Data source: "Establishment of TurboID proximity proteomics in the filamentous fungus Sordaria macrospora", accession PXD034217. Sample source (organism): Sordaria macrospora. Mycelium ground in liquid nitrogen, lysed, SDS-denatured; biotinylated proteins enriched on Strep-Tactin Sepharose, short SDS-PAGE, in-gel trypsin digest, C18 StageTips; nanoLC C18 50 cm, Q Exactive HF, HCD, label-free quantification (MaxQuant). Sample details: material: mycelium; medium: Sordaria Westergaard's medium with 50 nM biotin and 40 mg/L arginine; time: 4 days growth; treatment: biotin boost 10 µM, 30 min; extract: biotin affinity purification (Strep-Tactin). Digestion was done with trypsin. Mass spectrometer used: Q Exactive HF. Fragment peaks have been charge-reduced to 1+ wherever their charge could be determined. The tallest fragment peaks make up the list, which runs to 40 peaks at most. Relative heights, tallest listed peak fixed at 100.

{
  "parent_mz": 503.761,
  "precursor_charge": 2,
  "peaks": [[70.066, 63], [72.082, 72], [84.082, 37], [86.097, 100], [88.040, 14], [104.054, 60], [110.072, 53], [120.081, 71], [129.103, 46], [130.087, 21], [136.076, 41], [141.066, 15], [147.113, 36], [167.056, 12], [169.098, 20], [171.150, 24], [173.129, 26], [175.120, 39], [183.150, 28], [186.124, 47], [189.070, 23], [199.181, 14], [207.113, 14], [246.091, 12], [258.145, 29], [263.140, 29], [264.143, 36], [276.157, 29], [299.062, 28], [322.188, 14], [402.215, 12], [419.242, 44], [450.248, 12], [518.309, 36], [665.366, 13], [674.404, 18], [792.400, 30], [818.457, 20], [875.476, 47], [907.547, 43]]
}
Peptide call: MGGSGVVPFR [99%]
Modified residues: none
Molecular formula: C44H71N13O12S
Monoisotopic mass: 1005.5066 Da
Intensity explained: 40%
Backbone bonds with an ion: 8 of 9
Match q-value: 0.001
Source protein: Uncharacterized protein (SMACR_06648, A0A8S8ZUL5)
Protein positions: 418-427
Species: Sordaria macrospora
Neutral mass: 1005.507 Da
Matched peaks: 70.066 = P immonium; 72.082 = V immonium; 104.054 = M immonium; 120.081 = F immonium; 175.120 = y1; 189.070 = b2; 246.091 = b3; 322.188 = y2; 402.215 = y3-NH3; 419.242 = y3; 518.309 = y4; 674.404 = y6; 818.457 = y8; 875.476 = y9